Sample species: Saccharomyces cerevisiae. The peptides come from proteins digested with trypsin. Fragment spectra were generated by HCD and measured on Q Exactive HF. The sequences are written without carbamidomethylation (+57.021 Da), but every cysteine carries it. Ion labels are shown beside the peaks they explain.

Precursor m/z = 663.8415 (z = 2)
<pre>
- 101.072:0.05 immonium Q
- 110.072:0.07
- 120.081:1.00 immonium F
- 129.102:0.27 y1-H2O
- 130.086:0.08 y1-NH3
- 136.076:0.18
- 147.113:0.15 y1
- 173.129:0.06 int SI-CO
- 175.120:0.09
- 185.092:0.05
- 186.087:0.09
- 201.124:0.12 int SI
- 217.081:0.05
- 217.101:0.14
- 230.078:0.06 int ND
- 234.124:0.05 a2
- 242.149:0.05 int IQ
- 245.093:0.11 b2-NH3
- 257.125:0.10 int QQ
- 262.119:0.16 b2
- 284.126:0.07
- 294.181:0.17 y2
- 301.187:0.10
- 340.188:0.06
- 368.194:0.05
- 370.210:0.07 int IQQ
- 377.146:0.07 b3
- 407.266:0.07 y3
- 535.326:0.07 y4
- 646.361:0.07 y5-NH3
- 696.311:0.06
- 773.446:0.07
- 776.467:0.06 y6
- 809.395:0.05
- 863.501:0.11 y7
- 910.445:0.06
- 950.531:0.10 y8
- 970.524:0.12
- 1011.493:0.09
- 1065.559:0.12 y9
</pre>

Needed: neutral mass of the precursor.
1325.668 Da, which is the difference m/z − 1.00728 multiplied by 2.

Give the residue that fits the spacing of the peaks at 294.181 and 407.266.
Gap 113.085: leucine or isoleucine (L/I), residue mass 113.084.

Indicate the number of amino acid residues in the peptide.
It has 11 residues.

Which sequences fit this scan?
FNDSSIQQIFK
P(correct): 90%
Other contenders: none

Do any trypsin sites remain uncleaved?
Missed sites: 0.